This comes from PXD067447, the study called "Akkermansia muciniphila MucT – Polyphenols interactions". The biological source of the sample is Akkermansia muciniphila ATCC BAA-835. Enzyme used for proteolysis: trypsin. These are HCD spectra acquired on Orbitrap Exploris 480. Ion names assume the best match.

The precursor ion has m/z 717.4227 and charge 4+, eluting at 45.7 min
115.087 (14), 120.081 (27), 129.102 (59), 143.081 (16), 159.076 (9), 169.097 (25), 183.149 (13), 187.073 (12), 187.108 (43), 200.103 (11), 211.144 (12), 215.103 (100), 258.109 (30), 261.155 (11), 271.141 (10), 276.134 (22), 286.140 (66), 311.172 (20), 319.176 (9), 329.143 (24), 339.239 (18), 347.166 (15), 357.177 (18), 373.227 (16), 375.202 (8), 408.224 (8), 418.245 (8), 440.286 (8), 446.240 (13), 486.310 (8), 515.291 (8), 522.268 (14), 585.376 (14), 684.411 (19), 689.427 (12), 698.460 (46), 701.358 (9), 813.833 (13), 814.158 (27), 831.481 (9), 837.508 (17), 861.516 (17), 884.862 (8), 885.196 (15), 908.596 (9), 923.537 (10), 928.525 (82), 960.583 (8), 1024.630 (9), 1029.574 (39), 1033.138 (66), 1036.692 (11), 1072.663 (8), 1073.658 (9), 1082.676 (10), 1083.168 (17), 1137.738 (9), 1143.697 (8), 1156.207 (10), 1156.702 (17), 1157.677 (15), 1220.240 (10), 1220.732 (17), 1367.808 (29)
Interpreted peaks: 215.103 b2, 928.525 y8, 286.140 b3, 1033.138 y18++, 129.102 y1-H2O, 698.460 PFKLVL internal, 187.108 a2, 1029.574 y9, 258.109 DAA internal, 1367.808 y12, 120.081 Imm-F, 276.134 GAF internal, 311.172 y5++, 684.411 y12++, 357.177 b4, 339.239 PLK internal, 1220.732 y22++ isotope, 1156.702 y20++ isotope, 1083.168 y19++ isotope, 837.508 y23+++, 373.227 PFK internal, 143.081 AA internal, 1157.677 y10, 885.196 y25+++ isotope, 585.376 PFKLV internal, 115.087 AA-CO internal, 522.268 y4, 813.833 y22+++, 183.149 LP-CO internal, 187.073 DA internal, 211.144 LP internal, 200.103 AAG internal, 261.155 y2, 1082.676 y19++, 271.141 AAAG internal, 1220.240 y22++, 1156.207 y20++, 831.481 y7, 1073.658 y19-H2O++, 1024.630 y18-NH3++, 159.076 DA-CO internal, 701.358 y6-NH3, 515.291 y9++, 440.286 PLKT internal, 884.862 y25+++, 486.310 PFKL internal, 408.224 y3, 375.202 GAFV internal
Possible peptides:
* VDAAAGAFVPFKLVLPLKTPIPVNFNK (confidence 99%)
Mods: none; Formula: C139H220N32O33; Theoretical neutral mass: 2865.6521 Da; Explained intensity: 83%; Backbone bonds with an ion: 16 of 26; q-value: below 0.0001; Protein: Cell division protein FtsA (Amuc_1101, B2UR42); Location: 568-594; Order not shown by the fragments: V1-D2, G6-A7, P10-L15, P16-L17, I21-P22, N26-K27